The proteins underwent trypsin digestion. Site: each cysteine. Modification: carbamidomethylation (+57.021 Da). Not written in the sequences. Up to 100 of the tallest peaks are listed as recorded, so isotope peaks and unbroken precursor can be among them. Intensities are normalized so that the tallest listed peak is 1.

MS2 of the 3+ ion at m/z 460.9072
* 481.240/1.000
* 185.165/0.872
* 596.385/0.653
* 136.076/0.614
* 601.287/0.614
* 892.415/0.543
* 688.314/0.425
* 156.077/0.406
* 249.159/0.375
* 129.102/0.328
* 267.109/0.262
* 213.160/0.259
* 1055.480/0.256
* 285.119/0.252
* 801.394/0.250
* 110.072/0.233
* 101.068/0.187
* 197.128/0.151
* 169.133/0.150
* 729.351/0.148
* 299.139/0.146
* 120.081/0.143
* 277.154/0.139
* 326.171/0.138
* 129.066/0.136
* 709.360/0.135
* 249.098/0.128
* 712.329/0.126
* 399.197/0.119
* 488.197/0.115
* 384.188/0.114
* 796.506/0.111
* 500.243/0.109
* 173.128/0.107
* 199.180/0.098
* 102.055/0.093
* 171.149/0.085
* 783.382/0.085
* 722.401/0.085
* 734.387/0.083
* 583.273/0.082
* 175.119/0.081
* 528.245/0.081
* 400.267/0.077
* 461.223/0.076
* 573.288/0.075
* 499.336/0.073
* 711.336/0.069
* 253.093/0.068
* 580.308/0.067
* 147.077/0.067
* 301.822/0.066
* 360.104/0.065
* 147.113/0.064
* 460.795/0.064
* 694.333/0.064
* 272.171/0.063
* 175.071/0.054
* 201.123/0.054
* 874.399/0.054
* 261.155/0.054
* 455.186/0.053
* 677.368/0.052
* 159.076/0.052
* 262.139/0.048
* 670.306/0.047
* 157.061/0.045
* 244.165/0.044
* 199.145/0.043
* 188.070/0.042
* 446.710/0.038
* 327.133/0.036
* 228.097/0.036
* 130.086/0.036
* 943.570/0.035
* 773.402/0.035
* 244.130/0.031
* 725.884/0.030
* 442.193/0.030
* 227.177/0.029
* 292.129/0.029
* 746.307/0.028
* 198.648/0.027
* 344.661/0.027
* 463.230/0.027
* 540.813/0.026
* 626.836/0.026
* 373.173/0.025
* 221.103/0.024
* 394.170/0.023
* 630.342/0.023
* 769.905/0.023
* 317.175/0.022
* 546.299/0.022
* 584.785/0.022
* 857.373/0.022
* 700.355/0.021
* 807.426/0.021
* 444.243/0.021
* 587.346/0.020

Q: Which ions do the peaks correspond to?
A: 110.072 = imm(H) | 129.102 = y1-H2O | 130.086 = y1-NH3 | 136.076 = imm(Y) | 147.113 = y1 | 185.165 = a2 | 213.160 = b2 | 244.130 = y2-H2O | 262.139 = y2 | 399.197 = y3 | 446.710 = y7 2+ | 455.186 = internal TTHD | 500.243 = y4 | 528.245 = y8 2+ | 584.785 = y9 2+ | 601.287 = y5 | 711.336 = y6-H2O | 712.329 = y6-NH3 | 729.351 = y6 | 874.399 = y7-H2O | 892.415 = y7 | 1055.480 = y8

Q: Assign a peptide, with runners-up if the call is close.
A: LVIYYQTTHDK
Match confidence: strong, 90%
Other candidates: none in contention
Looks chimeric with: GASSANTGDHFSIPVKPR, charge 4, m/z 460.99; its peaks: 129.066 = b2 | 175.119 = y1 | 272.171 = y2 | 400.267 = y3 | 499.336 = y4 | 596.385 = y5 | 796.506 = y7 | 943.570 = y8